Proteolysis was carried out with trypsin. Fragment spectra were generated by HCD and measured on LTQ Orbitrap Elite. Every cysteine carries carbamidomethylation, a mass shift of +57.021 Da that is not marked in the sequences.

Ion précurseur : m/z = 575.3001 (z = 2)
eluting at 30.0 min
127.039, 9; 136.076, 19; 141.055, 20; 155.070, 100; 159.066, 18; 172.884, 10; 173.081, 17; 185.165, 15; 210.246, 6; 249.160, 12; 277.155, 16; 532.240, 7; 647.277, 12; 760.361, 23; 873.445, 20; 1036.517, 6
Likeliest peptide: IYLIDQNDR
Confidence: 0.99
Modified residues: none | Error: +2.7 ppm | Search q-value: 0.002
Ion assignments: y5 at 647.277, y6 at 760.361, y7 at 873.445, y8 at 1036.517, b2 at 277.155, a2 at 249.160, imm(Y) at 136.076